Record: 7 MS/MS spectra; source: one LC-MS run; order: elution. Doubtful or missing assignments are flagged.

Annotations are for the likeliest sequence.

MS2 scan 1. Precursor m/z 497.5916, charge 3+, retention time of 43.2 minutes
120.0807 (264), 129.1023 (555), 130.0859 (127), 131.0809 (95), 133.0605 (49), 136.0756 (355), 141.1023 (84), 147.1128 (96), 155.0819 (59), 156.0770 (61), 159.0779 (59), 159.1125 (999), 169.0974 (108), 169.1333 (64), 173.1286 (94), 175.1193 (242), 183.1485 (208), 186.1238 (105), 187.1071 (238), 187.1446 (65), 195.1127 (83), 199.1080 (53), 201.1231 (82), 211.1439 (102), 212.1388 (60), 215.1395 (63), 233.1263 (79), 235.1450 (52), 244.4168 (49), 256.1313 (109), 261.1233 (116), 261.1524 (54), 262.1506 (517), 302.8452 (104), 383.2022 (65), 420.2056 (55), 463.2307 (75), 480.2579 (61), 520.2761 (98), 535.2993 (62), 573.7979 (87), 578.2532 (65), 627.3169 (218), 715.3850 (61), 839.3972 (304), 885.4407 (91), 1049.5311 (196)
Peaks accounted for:
175.12  y1
262.15  y2
627.32  y5
839.40  y7
420.21  y7²⁺
1049.53  y9
573.80  y10²⁺
187.11  b2
169.10  b2-H2O
256.13  b3-H2O
159.11  a2
131.08  int. SA-CO
159.08  int. SA
183.15  int. PL-CO
195.11  int. PP
211.14  int. PL
463.23  int. LPDH
520.28  int. PPLPD
578.25  int. PDHLD
Putative peptide: SVSAPPLPDHLDSR (near certain, 99%)
Cleavages seen: 7 of 13
Observed mass: 1489.753 Da

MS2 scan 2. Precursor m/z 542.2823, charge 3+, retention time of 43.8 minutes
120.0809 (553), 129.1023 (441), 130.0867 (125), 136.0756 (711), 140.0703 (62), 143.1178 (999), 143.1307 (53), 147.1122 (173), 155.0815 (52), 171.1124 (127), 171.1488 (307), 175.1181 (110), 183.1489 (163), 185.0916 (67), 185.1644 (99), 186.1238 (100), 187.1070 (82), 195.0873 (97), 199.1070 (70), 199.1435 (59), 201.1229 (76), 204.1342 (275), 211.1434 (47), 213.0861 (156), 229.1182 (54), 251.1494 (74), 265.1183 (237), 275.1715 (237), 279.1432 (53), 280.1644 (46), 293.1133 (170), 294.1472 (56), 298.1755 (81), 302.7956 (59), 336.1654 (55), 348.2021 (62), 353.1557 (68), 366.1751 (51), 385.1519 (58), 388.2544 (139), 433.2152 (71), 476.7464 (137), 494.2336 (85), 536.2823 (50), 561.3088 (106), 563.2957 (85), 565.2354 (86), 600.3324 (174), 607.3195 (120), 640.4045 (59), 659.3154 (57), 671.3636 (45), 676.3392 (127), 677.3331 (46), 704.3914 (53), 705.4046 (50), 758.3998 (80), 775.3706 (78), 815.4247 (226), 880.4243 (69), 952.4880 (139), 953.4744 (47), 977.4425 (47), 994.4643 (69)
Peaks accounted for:
147.11  y1
204.13  y2
275.17  y3
388.25  y4
600.33  y6
671.36  y7
758.40  y8
815.42  y9
952.49  y10
476.75  y10²⁺
171.11  b2
129.10  y1-H2O
130.09  y1-NH3
186.12  y2-H2O
187.11  y2-NH3
143.12  a2
536.28  precursor-H2O³⁺
183.15  int. PI-CO
185.09  int. PD-CO
195.09  int. HG
201.12  int. DI-CO
211.14  int. PI
213.09  int. PD
229.12  int. DI
251.15  int. IH
265.12  int. YE-CO
293.11  int. YE
348.20  int. PIH
353.16  int. HGSA
563.30  int. PIHGSA
136.08  Imm-Y
Putative peptide: GIYEPIHGSAPDIAGK (near certain, 99%)
Cleavages seen: 10 of 15
Observed mass: 1623.825 Da

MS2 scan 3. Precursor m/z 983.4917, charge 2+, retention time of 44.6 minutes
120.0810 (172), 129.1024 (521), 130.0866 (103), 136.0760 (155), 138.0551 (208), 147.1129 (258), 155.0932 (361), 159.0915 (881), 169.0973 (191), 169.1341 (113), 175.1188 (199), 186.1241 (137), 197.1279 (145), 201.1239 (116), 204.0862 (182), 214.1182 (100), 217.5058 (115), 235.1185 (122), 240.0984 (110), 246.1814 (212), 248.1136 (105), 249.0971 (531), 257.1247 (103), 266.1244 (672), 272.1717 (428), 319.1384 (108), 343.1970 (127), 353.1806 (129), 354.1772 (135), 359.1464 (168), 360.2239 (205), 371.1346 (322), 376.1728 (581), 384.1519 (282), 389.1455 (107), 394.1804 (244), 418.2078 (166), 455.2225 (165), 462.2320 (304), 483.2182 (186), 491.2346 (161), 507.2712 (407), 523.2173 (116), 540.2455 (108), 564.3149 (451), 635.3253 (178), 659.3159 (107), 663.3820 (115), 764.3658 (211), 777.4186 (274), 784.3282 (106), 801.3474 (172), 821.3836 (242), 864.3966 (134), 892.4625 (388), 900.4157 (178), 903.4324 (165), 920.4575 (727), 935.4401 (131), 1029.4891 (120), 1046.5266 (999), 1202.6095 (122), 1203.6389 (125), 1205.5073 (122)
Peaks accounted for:
147.11  y1
246.18  y2
360.22  y3
564.31  y5
663.38  y6
777.42  y7
892.46  y8
1046.53  y10
1202.61  y12
266.12  b2
394.18  b3
507.27  b4
635.33  b5
764.37  b6
821.38  b7
920.46  b8
129.10  y1-H2O
130.09  y1-NH3
343.20  y3-NH3
1029.49  y10-NH3
248.11  b2-H2O
249.10  b2-NH3
376.17  b3-H2O
903.43  b8-NH3
169.13  int. VP-CO
186.12  int. NV-CO
197.13  int. VP
214.12  int. NV
257.12  int. QQ
319.14  int. GFN
384.15  int. PGDN
418.21  int. NVGF
483.22  int. PGDNV
120.08  Imm-F
Putative peptide: HQQLQEGVPGDNVGFNVK (near certain, 99%)
Cleavages seen: 14 of 17
Observed mass: 1964.969 Da

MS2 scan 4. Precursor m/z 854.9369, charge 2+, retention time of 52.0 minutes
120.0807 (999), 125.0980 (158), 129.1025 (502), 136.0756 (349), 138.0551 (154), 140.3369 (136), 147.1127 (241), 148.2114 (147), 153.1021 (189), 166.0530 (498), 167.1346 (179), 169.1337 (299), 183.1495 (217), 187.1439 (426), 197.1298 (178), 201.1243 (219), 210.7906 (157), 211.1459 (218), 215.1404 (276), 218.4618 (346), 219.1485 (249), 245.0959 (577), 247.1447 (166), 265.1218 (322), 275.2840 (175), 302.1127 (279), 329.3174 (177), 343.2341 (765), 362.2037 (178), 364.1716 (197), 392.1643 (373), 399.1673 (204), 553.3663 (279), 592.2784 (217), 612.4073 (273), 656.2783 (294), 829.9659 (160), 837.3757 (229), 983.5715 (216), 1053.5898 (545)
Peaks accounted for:
166.05  y1
265.12  y2
656.28  y5
612.41  b6
1053.59  b11
201.12  y2-CH4SO
592.28  y5-CH4SO
211.15  b2-NH3
392.16  int. PMY
136.08  Imm-Y
Putative peptide: KVIISAPSADAPMYVM(ox) (likely, 80%); alternatively something else (long shot, 20%)
Observed mass: 1707.859 Da

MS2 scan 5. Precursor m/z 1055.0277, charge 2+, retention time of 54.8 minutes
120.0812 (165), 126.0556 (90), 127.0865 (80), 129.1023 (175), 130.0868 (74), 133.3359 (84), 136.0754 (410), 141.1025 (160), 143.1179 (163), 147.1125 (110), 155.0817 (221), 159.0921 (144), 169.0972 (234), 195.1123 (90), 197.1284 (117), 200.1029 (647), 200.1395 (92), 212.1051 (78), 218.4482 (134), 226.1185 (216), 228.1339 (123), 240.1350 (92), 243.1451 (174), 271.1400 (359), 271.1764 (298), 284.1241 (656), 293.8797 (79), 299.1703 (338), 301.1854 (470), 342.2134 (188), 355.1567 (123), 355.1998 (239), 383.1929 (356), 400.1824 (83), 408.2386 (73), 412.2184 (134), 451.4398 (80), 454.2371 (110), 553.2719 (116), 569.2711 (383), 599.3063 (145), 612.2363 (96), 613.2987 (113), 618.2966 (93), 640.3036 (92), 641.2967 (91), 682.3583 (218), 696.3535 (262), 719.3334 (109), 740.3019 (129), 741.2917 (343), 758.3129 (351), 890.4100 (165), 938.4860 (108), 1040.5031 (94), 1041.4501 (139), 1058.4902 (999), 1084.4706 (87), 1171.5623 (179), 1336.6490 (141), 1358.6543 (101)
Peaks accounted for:
147.11  y1
301.19  y3
618.30  y6
719.33  y7
890.41  y9
1058.49  y11
1171.56  y12
200.10  b3
299.17  b4
938.49  b10
129.10  y1-H2O
130.09  y1-NH3
412.22  y4-H2O
1040.50  y11-H2O
1041.45  y11-NH3
271.18  a4
226.12  int. PAG
228.13  int. GAV
240.14  int. APA
284.12  int. PAD
383.19  int. PADV
569.27  int. PADVW
682.36  int. PADVWI
159.09  Imm-W
Putative peptide: AGAVAPADVWIPAGNTGMEPGK (very likely, 90%)
Cleavages seen: 9 of 21
Observed mass: 2108.041 Da

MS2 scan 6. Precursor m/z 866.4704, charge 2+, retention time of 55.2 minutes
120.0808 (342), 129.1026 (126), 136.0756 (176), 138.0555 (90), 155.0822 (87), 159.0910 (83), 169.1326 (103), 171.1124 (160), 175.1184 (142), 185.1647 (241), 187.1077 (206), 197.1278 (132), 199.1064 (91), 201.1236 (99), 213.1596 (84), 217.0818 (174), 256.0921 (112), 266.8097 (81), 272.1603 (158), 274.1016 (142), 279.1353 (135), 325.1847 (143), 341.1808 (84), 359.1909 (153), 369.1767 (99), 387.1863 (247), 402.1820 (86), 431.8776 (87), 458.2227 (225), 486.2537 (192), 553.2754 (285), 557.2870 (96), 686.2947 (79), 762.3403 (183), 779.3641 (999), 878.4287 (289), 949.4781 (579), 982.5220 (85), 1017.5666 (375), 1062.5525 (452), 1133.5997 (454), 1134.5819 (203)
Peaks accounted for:
175.12  y1
553.28  y5
779.36  y7
878.43  y8
949.48  y9
1062.55  y10
1133.60  y11
213.16  b2
486.25  b5
762.34  y7-NH3
185.16  a2
169.13  int. VP-CO
171.11  int. GI
197.13  int. VP
217.08  int. DT
256.09  int. DTG-H2O
272.16  int. TGI
274.10  int. DTG
387.19  int. DTGI
136.08  Imm-Y
Putative peptide: LVDTGIAIAVPEGTYGR (toss-up, 50%); alternatively LVDTGLAIAVPEGTYGR (toss-up, 50%)
Observed mass: 1730.926 Da

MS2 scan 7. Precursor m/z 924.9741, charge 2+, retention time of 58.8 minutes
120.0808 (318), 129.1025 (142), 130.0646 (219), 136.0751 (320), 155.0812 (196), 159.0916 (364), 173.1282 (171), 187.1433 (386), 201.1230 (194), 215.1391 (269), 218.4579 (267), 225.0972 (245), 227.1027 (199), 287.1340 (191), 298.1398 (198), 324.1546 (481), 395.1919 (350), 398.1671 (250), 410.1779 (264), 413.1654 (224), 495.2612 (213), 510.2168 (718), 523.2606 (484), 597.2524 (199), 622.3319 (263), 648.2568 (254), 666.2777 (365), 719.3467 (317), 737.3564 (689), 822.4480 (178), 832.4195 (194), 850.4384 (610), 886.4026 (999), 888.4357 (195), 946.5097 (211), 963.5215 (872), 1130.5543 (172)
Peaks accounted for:
225.10  b2
410.18  b4
523.26  b5
622.33  b6
737.36  b7
850.44  b8
963.52  b9
719.35  b7-H2O
822.45  a8
173.13  int. SI-CO
201.12  int. SI
227.10  int. PE
298.14  int. PEA
324.15  int. PPE
395.19  int. PPEA
413.17  int. PEAD
510.22  int. PPEAD
597.25  int. PPEADS
Putative peptide: HSNALVDILPPEADSSIA (very likely, 90%)
Cleavages seen: 7 of 17
Observed mass: 1847.934 Da

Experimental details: Recorded for this sample: material: conidial surface peptides (trypsin shaving); medium: potato dextrose agar. Digestion protease: trypsin. Acquisition was done on Q Exactive HF.